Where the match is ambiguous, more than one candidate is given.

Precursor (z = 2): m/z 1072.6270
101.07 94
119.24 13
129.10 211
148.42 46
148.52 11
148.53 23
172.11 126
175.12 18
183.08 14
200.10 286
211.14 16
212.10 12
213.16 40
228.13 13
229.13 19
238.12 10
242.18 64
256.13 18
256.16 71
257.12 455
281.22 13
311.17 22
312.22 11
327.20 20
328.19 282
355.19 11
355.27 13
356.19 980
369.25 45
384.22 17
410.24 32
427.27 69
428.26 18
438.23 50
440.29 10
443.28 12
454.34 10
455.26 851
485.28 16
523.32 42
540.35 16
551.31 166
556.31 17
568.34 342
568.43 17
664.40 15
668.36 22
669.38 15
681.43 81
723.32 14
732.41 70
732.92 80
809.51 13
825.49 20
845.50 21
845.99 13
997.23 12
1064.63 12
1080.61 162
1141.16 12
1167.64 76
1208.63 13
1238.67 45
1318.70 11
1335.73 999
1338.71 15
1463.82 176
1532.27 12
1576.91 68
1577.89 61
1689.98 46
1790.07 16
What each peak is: y1 175.12 | y4 428.26 | y5 485.28 | y6 556.31 | y9 825.49 | y12 1080.61 | y13 1167.64 | y14 1238.67 | y15 1335.73 | y15^2 668.36 | y16 1463.82 | y16^2 732.41 | y17 1576.91 | y18 1689.98 | y18^2 845.50 | b2 200.10 | b3 257.12 | b4 356.19 | b5 455.26 | b6 568.34 | b7 681.43 | b8 809.51 | b11 1064.63 | y15-17 1318.70 | a1 101.07 | a2 172.11 | a3 229.13 | a4 328.19 | a5 427.27 | a6 540.35 | internal GGP 212.10 | internal VL 213.16 | internal AGV 228.13 | internal PAS-18 238.12 | internal LK 242.18 | internal PAS 256.13 | internal GVV 256.16 | internal GGPV 311.17 | internal VVL 312.22 | internal AGVV 327.20 | internal LLK 355.27 | internal GVVL 369.25 | internal KPAS 384.22 | y16^2 isotope 732.92
Candidate: (+57.02)-AAGVVLLKPASPGTGVIAGGPVR
P(correct): 70%
Alternative assignments: another sequence or form (confidence 30%)

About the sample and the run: The sample comes from Streptomyces coelicolor A3(2). Sample details: strain: A3(2); material: 70S ribosome fraction; genotype: wblC deletion mutant; treatment: tetracycline; dose: 0.25 µg/ml; time: 2 h. The digest was prepared with trypsin. Spectra were recorded on Q Exactive using HCD fragmentation.